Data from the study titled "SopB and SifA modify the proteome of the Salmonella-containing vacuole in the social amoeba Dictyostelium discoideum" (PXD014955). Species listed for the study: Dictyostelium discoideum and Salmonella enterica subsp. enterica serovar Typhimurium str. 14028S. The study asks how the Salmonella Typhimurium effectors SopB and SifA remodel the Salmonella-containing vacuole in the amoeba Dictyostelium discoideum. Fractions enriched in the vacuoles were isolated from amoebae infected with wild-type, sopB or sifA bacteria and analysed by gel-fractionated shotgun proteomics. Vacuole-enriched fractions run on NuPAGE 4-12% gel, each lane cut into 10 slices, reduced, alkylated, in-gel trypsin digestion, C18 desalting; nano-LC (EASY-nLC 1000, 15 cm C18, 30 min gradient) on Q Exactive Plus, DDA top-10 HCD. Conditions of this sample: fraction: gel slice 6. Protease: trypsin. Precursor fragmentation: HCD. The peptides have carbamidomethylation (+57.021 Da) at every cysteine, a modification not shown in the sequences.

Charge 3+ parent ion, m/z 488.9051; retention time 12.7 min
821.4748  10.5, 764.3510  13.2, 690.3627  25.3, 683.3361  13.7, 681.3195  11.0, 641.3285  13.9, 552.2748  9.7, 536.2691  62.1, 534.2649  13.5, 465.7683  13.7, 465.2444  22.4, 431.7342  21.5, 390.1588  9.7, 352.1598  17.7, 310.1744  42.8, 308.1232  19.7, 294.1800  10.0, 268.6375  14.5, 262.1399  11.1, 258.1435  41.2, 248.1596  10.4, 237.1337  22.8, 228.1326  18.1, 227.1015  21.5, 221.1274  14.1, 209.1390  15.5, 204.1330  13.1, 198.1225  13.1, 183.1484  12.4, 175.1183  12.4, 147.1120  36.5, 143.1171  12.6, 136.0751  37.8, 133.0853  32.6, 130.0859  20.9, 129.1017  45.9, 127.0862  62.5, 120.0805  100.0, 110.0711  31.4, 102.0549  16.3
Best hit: HVDLSETFPEYK
Conf.: 99%
Also possible: none
Elemental formula: C67H97N15O22 | Matched intensity: 60% | Bonds covered: 9 of 11 | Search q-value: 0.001 | Precursor neutral mass: 1463.693 Da | Order not shown by the fragments: H1-V2, P9-E10
Peak identities: Imm-F (120.08), y4 (536.27), y1-H2O (129.10), y2 (310.17), Imm-Y (136.08), y1 (147.11), Imm-H (110.07), b2 (237.13), b4 (465.24), PE internal (227.10), y1-NH3 (130.09), b3 (352.16), Imm-E (102.05), a2 (209.14), y4++ (268.64), y5 (683.34), b5-H2O (534.26), b7-H2O (764.35), b6 (681.32), b5 (552.27)